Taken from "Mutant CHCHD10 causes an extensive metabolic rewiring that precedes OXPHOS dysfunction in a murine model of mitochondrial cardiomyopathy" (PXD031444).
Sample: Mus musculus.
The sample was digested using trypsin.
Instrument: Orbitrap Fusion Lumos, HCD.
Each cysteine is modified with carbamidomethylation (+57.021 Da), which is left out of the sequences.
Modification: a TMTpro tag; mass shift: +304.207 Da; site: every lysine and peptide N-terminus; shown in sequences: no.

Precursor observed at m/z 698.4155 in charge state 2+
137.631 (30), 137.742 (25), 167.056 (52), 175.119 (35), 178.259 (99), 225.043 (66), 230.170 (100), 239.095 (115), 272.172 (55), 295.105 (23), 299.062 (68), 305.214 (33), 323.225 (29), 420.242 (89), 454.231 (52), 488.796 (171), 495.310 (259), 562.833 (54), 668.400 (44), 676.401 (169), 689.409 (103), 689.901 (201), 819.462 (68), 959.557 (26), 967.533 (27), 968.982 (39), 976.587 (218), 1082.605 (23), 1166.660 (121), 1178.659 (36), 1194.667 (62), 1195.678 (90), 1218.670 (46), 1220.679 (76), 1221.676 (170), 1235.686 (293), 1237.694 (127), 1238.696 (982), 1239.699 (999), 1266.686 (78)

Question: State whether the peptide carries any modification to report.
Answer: No modifications to list.

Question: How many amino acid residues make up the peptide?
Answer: The peptide is 7 residues long.

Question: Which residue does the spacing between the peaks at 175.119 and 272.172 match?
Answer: The observed gap, 97.053, agrees with the residue mass of proline (P), 97.053.

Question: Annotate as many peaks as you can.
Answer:
y6+: 976.59
parent-NH3++: 689.90
y6++: 488.80
parent-H2O++: 689.41
b1+: 420.24
y2+: 272.17
b5++: 562.83
y1+: 175.12
cleaved tag: 305.21
y6-NH3+: 959.56

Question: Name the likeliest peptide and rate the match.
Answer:
1. DNKGTPR, probability 95%

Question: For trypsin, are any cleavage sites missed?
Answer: 1; cleavage was missed after K3.